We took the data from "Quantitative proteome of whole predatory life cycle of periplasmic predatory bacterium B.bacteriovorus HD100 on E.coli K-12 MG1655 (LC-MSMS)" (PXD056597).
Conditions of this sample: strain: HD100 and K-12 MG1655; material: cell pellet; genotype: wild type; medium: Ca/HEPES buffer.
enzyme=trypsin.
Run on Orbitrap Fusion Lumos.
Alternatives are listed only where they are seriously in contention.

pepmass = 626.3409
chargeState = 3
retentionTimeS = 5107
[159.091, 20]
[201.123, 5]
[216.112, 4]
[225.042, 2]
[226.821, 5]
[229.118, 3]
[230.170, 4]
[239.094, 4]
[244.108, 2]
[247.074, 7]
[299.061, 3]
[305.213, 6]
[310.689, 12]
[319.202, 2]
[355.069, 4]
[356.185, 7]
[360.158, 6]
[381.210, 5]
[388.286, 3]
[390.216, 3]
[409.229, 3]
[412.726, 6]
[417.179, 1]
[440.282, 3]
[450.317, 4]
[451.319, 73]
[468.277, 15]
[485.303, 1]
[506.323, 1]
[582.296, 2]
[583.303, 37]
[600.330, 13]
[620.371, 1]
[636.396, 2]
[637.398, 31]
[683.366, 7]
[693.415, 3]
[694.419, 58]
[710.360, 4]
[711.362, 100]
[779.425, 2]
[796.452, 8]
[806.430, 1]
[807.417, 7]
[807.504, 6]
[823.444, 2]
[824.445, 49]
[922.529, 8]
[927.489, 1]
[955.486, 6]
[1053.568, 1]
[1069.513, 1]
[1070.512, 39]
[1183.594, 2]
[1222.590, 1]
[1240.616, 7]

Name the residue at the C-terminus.
Lysine (K)

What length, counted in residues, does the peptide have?
Peptide length = 10 residues.

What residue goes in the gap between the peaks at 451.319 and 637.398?
A residue mass of 186.079, that of tryptophan (W), matches the observed gap of 186.079.

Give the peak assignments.
mz,ion
451.319,y1 +K(tmtpro)
637.398,y2 +W
319.202,y2^2+
694.419,y3 +G
807.504,y4 +L
922.529,y5 +D
1053.568,y6 +M
468.277,b1 +(tmtpro)-Y
583.303,b2 +D
711.362,b3 +Q
824.445,b4 +L
955.486,b5 +M
1070.512,b6 +D
1183.594,b7 +L
1240.616,b8 +G
620.371,y2-17
310.689,y2-17^2+
806.430,b4-18
807.417,b4-17
440.282,a1
683.366,a3
796.452,a4
927.489,a5
201.123,int DL-28
216.112,int GW-28
229.118,int DL
244.108,int GW
247.074,int MD
360.158,int LMD
417.179,int MDLG
159.091,imm W
305.213,whole tag

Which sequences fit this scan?
(tmtpro)-YDQLMDLGWK(tmtpro)
Conf.: firm, 99%

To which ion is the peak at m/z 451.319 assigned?
m/z 451.319 is identified as y1, representing the last residue (K), charge 1+.

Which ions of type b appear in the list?
b1, b2, b3, b4, b5, b6, b7 and b8.

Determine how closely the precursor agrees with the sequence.
-2.2 ppm, based on a calculated m/z of 626.3423.